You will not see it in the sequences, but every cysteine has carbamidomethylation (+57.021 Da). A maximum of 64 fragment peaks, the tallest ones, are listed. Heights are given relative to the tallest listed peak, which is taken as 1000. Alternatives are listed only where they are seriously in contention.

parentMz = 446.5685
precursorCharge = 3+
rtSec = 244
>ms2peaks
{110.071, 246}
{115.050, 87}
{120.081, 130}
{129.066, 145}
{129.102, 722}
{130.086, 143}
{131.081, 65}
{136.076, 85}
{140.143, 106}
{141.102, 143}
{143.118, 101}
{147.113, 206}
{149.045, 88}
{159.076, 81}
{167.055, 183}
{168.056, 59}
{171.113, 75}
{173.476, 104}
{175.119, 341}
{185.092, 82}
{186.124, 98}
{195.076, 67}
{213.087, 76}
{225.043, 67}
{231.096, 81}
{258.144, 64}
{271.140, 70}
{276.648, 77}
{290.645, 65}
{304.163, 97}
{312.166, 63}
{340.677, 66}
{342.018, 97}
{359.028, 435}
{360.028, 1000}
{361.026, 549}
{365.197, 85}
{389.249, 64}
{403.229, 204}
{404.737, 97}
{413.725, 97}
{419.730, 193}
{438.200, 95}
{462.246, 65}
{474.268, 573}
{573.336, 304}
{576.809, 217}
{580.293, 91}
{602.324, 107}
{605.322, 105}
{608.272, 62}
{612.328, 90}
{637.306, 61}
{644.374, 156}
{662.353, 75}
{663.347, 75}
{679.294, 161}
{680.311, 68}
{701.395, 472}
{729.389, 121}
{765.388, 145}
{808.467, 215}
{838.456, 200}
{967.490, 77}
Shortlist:
1. GAK(+114.04)EHGAVAVER	high, 99%
Modifications: a diglycine remnant of ubiquitin on K3; Calculated mass: 1336.6848 Da; Precursor mass error: -0.8 ppm; Matched intensity: 31%; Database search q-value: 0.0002; Protein's organism: Mus musculus; Observed mass: 1336.684 Da; Order not fixed by the main ion series: G1-A2
Peak assignments:
110.07 imm. H
129.07 b2
175.12 y1
304.16 y2
365.20 internal-HGAV
403.23 y3
419.73 y8++
474.27 y4
573.34 y5
605.32 y10++
637.31 b5
644.37 y6
701.40 y7
838.46 y8
967.49 y9

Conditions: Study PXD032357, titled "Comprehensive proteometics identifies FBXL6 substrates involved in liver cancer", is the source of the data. Sample organism: Mus musculus. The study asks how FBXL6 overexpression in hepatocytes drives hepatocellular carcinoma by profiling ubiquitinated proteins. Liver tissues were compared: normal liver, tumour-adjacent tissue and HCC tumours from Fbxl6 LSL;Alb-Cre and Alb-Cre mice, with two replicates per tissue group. Sample conditions: material: liver tissue; health: tumour-adjacent tissue. Cleavage enzyme: trypsin. Recorded with HCD fragmentation (instrument: Orbitrap Fusion).